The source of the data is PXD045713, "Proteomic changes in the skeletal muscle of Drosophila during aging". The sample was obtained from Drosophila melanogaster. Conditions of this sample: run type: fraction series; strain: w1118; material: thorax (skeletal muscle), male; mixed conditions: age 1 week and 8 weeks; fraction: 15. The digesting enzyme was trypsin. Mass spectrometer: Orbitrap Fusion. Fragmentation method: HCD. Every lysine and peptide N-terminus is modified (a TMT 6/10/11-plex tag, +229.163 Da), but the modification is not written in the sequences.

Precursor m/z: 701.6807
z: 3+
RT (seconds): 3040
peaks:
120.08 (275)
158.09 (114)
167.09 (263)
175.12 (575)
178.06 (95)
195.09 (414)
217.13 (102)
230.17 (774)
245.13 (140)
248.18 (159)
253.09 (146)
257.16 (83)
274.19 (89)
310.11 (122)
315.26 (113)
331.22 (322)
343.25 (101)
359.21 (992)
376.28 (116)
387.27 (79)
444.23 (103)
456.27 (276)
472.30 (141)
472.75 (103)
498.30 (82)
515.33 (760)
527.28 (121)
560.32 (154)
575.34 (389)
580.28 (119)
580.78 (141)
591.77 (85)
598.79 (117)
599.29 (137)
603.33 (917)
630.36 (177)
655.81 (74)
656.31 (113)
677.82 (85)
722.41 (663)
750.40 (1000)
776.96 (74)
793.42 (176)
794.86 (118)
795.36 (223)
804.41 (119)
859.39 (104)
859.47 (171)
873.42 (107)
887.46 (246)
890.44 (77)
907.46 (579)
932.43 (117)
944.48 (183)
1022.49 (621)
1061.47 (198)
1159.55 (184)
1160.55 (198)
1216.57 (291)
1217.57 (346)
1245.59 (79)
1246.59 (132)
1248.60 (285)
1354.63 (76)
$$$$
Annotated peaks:
120.08	Imm-F
158.09	y1-NH3
167.09	int HG-CO
175.12	y1
195.09	int HG
217.13	int PF-CO
230.17	whole tag
245.13	int PF
253.09	int HD
257.16	y2-NH3
274.19	y2
310.11	int GHD
331.22	a1
359.21	b1
387.27	y3
444.23	b5++
456.27	b2
472.75	b6++
498.30	y4-NH3
515.33	y4
575.34	a3
580.28	y9++
580.78	y9++ 13C
598.79	b8++
599.29	b8++ 13C
603.33	b3
630.36	y5
655.81	b9++
656.31	b9++ 13C
722.41	a4
750.40	b4
793.42	y6
794.86	b11++
795.36	b11++ 13C
859.47	a5
887.46	b5
890.44	y7-NH3
907.46	y7
944.48	b6
1022.49	y8
1159.55	y9
1160.55	y9 13C
1216.57	y10
1217.57	y10 13C
Candidate: EPFFHGHDNYDQLVR
Confidence in the match: 99%
Alternative assignments: none found
Modifications: only the fixed ones
Formula: C93[13C]4H136N25[15N]O27
Backbone bonds with an ion: 14 of 14
Protein match: Casein kinase II subunit alpha (CkIIalpha, P08181)
Position in protein: 228-242
Measured neutral mass: 2102.020 Da